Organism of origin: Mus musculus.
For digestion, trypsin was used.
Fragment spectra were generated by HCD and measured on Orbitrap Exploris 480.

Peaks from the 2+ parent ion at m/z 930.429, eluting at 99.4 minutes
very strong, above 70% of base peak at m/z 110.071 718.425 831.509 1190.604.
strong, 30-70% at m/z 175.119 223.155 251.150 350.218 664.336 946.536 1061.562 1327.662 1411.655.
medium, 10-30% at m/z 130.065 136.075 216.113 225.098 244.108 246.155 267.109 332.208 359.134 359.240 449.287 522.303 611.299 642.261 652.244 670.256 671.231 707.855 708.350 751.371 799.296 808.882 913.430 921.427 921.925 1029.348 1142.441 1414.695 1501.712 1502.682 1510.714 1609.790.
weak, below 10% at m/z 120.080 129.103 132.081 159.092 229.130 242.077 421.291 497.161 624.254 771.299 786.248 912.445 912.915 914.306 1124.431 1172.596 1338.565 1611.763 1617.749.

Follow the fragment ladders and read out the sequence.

Neutral precursor mass: 1858.843 Da, from m/z 930.429 at charge 2+.

From a start of water plus a proton (19.018), the y ions read from the C-terminal end:
y1 175.119: +156.101 = R
y2 246.155: +71.036 = A
y3 359.240: +113.085 = L/I
y4 522.303: +163.063 = Y
y6 718.425: +196.122 = a gap that fits P + V (order open)
y7 831.509: +113.084 = L/I
y8 946.536: +115.027 = D
y9 1061.562: +115.026 = D
y10 1190.604: +129.042 = E
y11 1327.662: +137.058 = H
y12 1414.695: +87.033 = S
Last y ion to MH+: 445.16 = a stretch of undetermined residues

The b series is read from the N-terminus and starts from a proton (1.007):
b2 244.108: +243.101 = a gap that fits D + Q, or E + N, or G + W (order open)
b3 359.134: +115.026 = D
b(n) 670.256: +311.122 = a stretch of undetermined residues
b(n) 799.296: +129.040 = E
b(n) 1029.348: +230.052 = tentatively D + D
b(n) 1142.441: +113.093 = L/I
b(n) 1338.565: +196.124 = a gap that fits P + V (order open)

b 359.134 plus y 1414.695 differs from the neutral mass plus two protons by 87.03 = S

Combined: (243.101 Da)DSSHEDDL(196.124 Da)YLAR. These steps give only the mass of each gap. L is written for L/I.

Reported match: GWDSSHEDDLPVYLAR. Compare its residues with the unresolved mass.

- GW: calculated 243.101, observed 243.101
- PV: calculated 196.121, observed 196.124
The peptide's calculated mass is 1858.849 Da.

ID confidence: high
Peak assignments:
110.071 → imm(H)
136.075 → imm(Y)
159.092 → imm(W)
175.119 → y1
216.113 → a2
225.098 → int(SH)
229.130 → y2-NH3
244.108 → b2
246.155 → y2
267.109 → int(HE)
359.134 → b3
359.240 → y3
497.161 → int(HEDD)
522.303 → y4
642.261 → a6
652.244 → b6-H2O
664.336 → y11^2+
670.256 → b6
707.855 → y12^2+
708.350 → y12^2+ iso1
718.425 → y6
751.371 → y13^2+
799.296 → b7
808.882 → y14^2+
831.509 → y7
921.427 → prec-H2O^2+
921.925 → prec-NH3^2+
946.536 → y8
1029.348 → b9
1061.562 → y9
1124.431 → b10-H2O
1142.441 → b10
1172.596 → y10-H2O
1190.604 → y10
1327.662 → y11
1338.565 → b12
1414.695 → y12